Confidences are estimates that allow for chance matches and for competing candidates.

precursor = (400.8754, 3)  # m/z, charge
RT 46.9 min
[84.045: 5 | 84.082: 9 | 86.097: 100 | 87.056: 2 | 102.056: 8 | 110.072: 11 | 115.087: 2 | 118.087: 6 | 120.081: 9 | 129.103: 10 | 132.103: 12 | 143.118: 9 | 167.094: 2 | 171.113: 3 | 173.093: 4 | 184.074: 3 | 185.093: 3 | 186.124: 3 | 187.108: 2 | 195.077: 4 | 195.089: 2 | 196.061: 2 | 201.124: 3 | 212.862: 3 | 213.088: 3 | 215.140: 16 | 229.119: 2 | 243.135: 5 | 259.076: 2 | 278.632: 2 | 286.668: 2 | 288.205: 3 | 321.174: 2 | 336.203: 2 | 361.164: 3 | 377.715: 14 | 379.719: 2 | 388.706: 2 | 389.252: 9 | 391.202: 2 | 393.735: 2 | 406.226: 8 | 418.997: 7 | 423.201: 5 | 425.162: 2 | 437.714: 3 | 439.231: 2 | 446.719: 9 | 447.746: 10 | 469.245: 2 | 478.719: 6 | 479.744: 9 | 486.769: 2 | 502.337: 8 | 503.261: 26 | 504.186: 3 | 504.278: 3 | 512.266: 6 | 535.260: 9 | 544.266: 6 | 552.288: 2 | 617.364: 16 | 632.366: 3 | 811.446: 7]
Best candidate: LEM[Oxidation]GHDITRL - 0.99
Modified residues: oxidation on M3
Precursor mass error: +6.2 ppm
Backbone bonds with an ion: 9 of 9
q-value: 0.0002
From protein: DNA-directed RNA polymerase II subunit RPB1 (POLR2A, P24928)
Residues: 658-667
Taxon: Homo sapiens
Ions assigned:
immonium E-H2O	84.045
immonium L/I	86.097
immonium E	102.056
immonium H	110.072
y1	132.103
internal GH-CO	167.094
y3-H2O 2+	186.124
internal GH	195.089
internal DI-CO	201.124
a2	215.140
internal DI	229.119
b2	243.135
y2	288.205
y6 2+	377.715
y3	389.252
y7 2+	406.226
internal GHDI	423.201
y8-CH4SO 2+	447.746
y8 2+	479.744
y4	502.337
y9-CH4SO 2+	512.266
b9 2+	535.260
y9 2+	544.266
y5	617.364
y7	811.446

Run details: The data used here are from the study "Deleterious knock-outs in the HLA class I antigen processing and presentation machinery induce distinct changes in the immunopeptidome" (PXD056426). Species sampled: Homo sapiens. Sample conditions: strain: HAP1; material: cultured cells; extract: HLA class I immunopeptides (W6/32 immunoprecipitation). Enzyme: none (no digestion step). How were the spectra acquired? On Q Exactive HF, using HCD.